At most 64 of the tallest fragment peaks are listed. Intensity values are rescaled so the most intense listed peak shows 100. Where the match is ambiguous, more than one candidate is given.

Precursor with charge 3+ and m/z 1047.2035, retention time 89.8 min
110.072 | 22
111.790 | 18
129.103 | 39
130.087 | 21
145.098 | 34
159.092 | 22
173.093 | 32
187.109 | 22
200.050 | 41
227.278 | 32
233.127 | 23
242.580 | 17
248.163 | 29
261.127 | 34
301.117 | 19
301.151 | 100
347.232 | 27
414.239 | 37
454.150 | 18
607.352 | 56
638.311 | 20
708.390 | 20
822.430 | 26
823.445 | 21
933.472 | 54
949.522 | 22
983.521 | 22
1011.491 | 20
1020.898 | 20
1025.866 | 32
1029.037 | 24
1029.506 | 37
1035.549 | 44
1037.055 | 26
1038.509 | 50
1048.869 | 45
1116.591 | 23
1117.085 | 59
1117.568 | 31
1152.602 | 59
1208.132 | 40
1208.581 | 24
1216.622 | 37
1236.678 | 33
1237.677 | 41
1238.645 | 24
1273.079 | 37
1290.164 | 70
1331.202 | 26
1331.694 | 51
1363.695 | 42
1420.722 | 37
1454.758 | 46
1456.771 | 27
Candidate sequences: {"TAQIM[+15.9949]FQAYGDKQ[+0.9840]GPLHGMLINTPYVTK": 0.75, "TAQIM[+15.9949]FQAYGDKQGPLHGMLIN[+0.9840]TPYVTK": 0.10}
Assigned peaks for the first candidate: b3 = 301.151 | y23(2+) = 1290.164 | y21(2+) = 1152.602 | y20(2+) = 1117.085 | y5 = 607.352 | y19(2+) = 1035.549 | y24(2+) = 1363.695 | y11 13C = 1237.677 | y1-18 = 129.103 | y22(2+) = 1216.622 | b4 = 414.239 | int(IM[+15.9949]) = 261.127 | a2 = 145.098 | y11 = 1236.678 | b2 = 173.093 | precursor-64(3+) = 1025.866 | y2 = 248.163 | y3 = 347.232 | imm H = 110.072 | y17(2+) = 949.522 | y1-17 = 130.087

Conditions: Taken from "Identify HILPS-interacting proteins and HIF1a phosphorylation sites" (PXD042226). The sample was prepared from Homo sapiens. Recorded for this sample: material: RNA pull-down eluate; treatment: bait: biotinylated sense HILPS RNA. Digestion of the proteins employed trypsin. Fragmentation by HCD; spectra measured on Q Exactive.